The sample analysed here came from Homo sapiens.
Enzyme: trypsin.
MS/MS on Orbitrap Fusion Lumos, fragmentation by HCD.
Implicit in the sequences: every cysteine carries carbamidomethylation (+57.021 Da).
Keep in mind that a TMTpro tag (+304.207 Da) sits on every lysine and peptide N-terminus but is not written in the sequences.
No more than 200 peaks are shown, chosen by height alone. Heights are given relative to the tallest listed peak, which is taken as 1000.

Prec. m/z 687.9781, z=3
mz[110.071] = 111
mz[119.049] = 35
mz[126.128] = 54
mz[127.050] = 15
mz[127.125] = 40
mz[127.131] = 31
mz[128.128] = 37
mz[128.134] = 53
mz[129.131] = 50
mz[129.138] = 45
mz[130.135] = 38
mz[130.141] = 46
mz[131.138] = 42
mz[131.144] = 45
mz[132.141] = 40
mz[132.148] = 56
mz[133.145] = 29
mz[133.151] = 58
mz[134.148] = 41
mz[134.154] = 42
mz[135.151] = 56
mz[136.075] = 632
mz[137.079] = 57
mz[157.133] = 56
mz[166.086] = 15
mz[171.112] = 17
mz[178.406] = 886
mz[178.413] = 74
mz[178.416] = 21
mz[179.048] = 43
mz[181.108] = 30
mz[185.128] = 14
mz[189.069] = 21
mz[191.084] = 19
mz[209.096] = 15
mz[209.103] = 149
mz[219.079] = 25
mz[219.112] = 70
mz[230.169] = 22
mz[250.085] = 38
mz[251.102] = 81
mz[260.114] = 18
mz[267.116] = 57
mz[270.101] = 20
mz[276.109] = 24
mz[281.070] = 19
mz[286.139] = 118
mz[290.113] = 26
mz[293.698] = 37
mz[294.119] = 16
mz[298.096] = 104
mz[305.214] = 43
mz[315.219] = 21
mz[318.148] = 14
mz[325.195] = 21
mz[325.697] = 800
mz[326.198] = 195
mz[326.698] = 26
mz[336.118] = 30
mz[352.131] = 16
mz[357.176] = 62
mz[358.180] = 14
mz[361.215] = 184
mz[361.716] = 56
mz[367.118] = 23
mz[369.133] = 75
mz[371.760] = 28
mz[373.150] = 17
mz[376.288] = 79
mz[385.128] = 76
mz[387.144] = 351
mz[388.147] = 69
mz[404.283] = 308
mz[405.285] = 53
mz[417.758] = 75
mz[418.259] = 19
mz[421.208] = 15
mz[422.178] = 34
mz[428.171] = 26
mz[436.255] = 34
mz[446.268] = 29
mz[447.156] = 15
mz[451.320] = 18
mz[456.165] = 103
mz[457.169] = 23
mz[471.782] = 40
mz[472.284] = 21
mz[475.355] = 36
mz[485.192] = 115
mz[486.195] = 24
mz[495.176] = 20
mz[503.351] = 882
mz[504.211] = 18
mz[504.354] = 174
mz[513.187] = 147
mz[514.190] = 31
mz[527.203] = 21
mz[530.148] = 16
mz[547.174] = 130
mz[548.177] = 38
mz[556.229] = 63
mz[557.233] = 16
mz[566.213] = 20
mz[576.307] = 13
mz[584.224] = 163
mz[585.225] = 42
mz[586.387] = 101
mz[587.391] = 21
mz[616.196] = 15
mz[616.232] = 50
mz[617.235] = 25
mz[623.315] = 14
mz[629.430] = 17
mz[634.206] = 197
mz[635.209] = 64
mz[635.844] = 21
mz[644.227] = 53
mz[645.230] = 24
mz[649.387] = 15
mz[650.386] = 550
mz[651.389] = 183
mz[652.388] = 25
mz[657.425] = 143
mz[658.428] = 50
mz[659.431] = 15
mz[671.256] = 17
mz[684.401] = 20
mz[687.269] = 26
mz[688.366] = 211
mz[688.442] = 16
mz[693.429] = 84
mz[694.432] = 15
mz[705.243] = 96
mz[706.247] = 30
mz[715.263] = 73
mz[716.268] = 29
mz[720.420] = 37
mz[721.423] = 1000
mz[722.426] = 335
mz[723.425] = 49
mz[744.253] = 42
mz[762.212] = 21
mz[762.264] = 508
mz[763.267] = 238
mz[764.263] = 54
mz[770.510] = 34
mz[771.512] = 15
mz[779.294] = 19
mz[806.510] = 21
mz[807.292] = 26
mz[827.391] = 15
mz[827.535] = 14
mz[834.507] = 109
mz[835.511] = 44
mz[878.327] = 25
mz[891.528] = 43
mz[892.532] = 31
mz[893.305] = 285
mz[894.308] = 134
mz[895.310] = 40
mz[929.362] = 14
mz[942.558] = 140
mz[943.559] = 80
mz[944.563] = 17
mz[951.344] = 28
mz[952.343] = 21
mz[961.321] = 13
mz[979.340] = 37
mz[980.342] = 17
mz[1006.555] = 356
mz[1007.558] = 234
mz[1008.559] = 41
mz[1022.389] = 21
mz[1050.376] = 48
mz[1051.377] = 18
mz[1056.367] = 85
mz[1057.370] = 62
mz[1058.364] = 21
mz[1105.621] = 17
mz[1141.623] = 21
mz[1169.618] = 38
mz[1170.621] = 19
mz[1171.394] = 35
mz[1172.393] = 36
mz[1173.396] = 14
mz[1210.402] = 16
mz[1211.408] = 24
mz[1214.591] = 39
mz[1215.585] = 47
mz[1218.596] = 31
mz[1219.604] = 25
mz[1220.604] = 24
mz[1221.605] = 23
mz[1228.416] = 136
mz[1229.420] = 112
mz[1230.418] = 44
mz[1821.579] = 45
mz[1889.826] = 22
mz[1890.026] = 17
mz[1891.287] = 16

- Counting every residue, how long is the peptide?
  16 residues long.

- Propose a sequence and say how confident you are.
  VVM(ox)ALGDYMGASCHAC (near certain, 99%)

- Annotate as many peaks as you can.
  y1+ +C: 179.048
y2+ +A: 250.085
y3+ +H: 387.144
y4+ +C: 547.174
y5+ +S: 634.206
y6+ +A: 705.243
y7+ +G: 762.264
y8+ +M: 893.305
y8++: 447.156
y9+ +Y: 1056.367
y10+ +D: 1171.394
y11+ +G: 1228.416
y12++ +L: 671.256
b1+ +V: 404.283
b2+ +V: 503.351
b3+ +M(ox): 650.386
b4+ +A: 721.423
b5+ +L: 834.507
b6+ +G: 891.528
b7+ +D: 1006.555
b8+ +Y: 1169.618
y3-H2O+: 369.133
y5-H2O+: 616.196
y7-H2O+: 744.253
y11-H2O+: 1210.402
b3-CH4SO+: 586.387
b4-CH4SO+: 657.425
b5-CH4SO+: 770.510
b6-CH4SO+: 827.535
b7-CH4SO+: 942.558
b8-CH4SO+: 1105.621
a1+: 376.288
a2+: 475.355
a4+: 693.429
a5+: 806.510
a8+: 1141.623
internal AL-CO: 157.133
internal LG: 171.112
internal HA-CO: 181.108
internal AL: 185.128
internal MG: 189.069
internal M(ox)A-CO: 191.084
internal HA: 209.103
internal M(ox)A: 219.079
internal CH-CO: 270.101
internal LGD: 286.139
internal CH: 298.096
internal VM(ox)A: 318.148
internal GDY: 336.118
internal YMG: 352.131
internal ALGD: 357.176
internal SCH-H2O: 367.118
internal SCH: 385.128
internal ASCH: 456.165
immonium H: 110.071
immonium Y: 136.075
whole tag: 305.214
reporter ion: 126.128
reporter ion: 127.125
reporter ion: 127.131
reporter ion: 128.128
reporter ion: 128.134
reporter ion: 129.131
reporter ion: 129.138
reporter ion: 130.135
reporter ion: 130.141
reporter ion: 131.138
reporter ion: 131.144
reporter ion: 132.141
reporter ion: 132.148
reporter ion: 133.145
reporter ion: 133.151
reporter ion: 134.148
reporter ion: 134.154
reporter ion: 135.151
immonium Y isotope: 137.079
internal ALGD isotope: 358.180
y3+ isotope: 388.147
b1+ isotope: 405.285
internal ASCH isotope: 457.169
b2+ isotope: 504.354
y4+ isotope: 548.177
b3-CH4SO+ isotope: 587.391
y5+ isotope: 635.209
b3+ isotope: 651.389
b3+ 2nd isotope: 652.388
b4-CH4SO+ isotope: 658.428
b4-CH4SO+ 2nd isotope: 659.431
a4+ isotope: 694.432
y6+ isotope: 706.247
b4+ isotope: 722.426
b4+ 2nd isotope: 723.425
y7+ isotope: 763.267
b5-CH4SO+ isotope: 771.512
b5+ isotope: 835.511
b6+ isotope: 892.532
y8+ isotope: 894.308
y8+ 2nd isotope: 895.310
b7-CH4SO+ isotope: 943.559
b7-CH4SO+ 2nd isotope: 944.563
b7+ isotope: 1007.558
b7+ 2nd isotope: 1008.559
y9+ isotope: 1057.370
b8+ isotope: 1170.621
y10+ isotope: 1172.393
y10+ 2nd isotope: 1173.396
y11+ isotope: 1229.420
y11+ 2nd isotope: 1230.418

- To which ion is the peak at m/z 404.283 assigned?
  The annotation at m/z 404.283 is b1+, which stands for the first residue (V), charge 1+.

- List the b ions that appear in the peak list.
  b1, b2, b3, b4, b5, b6, b7 and b8.